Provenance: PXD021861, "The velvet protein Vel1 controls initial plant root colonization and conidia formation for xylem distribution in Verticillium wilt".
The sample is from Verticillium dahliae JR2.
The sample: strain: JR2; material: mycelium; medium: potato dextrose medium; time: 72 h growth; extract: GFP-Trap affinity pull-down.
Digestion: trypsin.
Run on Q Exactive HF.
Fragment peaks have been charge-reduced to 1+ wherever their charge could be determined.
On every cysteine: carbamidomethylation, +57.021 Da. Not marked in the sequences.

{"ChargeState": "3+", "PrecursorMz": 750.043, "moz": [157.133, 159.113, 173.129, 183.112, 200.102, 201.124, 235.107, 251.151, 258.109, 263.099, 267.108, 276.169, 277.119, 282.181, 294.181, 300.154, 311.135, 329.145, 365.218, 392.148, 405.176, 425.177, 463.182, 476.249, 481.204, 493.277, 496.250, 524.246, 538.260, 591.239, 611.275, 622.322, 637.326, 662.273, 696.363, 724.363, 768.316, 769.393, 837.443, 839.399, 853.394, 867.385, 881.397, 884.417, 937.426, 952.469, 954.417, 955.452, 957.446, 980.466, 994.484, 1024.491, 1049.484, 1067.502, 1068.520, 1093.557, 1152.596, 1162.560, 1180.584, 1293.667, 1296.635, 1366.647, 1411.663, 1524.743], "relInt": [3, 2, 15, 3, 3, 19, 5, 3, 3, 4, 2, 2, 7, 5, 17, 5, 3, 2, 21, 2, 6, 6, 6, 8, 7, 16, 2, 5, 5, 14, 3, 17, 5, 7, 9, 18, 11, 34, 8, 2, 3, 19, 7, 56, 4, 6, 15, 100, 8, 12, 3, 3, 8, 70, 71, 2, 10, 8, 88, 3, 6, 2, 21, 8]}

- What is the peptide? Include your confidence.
  ISVGTEHIDDIIADFEQAFK
Est. probability: 0.99

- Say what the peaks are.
  294.181  y2 +FK
365.218  y3 +A
183.112  y3++
493.277  y4 +Q
622.322  y5 +E
769.393  y6 +F
884.417  y7 +D
955.452  y8 +A
1068.520  y9 +I
1296.635  y11 +DI
1411.663  y12 +D
1524.743  y13 +I
1024.491  y18++
201.124  b2 +IS
724.363  b7
837.443  b8 +I
952.469  b9 +D
1067.502  b10 +D
1180.584  b11 +I
1293.667  b12 +I
276.169  y2-H2O
476.249  y4-NH3
867.385  y7-NH3
937.426  y8-H2O
282.181  b3-H2O
1049.484  b10-H2O
1162.560  b11-H2O
173.129  a2
696.363  a7
1152.596  a11
200.102  int. QA
251.151  int. HI
258.109  int. EQ
267.108  int. EH
277.119  int. FE
300.154  int. IAD
311.135  int. EQA-H2O
329.145  int. EQA
392.148  int. DFE
405.176  int. FEQ
425.177  int. GTEH
463.182  int. ADFE
481.204  int. HIDD

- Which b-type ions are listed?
  b2, b7, b8, b9, b10, b11 and b12.

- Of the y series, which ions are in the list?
  y2, y3, y4, y5, y6, y7, y8, y9, y11, y12, y13 and y18.

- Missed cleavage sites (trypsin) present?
  Zero.